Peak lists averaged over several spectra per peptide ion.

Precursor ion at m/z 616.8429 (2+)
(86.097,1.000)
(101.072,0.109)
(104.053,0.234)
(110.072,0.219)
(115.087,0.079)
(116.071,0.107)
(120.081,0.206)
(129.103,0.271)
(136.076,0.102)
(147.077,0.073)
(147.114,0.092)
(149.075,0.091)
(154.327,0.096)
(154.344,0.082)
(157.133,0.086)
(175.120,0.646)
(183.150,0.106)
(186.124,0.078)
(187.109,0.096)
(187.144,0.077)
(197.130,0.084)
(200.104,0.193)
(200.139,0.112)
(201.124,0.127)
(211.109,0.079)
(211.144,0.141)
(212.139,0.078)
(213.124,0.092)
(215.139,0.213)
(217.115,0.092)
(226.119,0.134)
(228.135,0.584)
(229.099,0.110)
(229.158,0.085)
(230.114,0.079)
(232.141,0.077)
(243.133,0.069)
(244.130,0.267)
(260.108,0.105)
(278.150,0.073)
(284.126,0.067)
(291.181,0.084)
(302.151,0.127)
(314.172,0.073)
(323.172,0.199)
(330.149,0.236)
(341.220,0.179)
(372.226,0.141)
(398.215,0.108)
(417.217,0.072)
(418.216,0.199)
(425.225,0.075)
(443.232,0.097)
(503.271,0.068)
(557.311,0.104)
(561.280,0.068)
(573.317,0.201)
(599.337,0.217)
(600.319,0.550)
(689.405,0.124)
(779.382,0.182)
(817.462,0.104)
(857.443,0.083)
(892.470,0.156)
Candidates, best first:
- INIIAFYHNK: 0.99
Matched intensity: 37%
Order not fixed by the main ion series: I1-N2, A5-F6, H8-N9
Marked peaks: L/I immonium at 86.097; H immonium at 110.072; F immonium at 120.081; y(1)-18 at 129.103; Y immonium at 136.076; y(1) at 147.114; a(2) at 200.139; b(2)-17 at 211.109; b(2) at 228.135; y(2)-17 at 244.130; b(3) at 341.220; y(3) at 398.215; y(8)^2 at 503.271; y(4) at 561.280; y(6) at 779.382; b(7)-18 at 817.462; y(7) at 892.470

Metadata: Sample species: Escherichia coli. Fragmentation: HCD.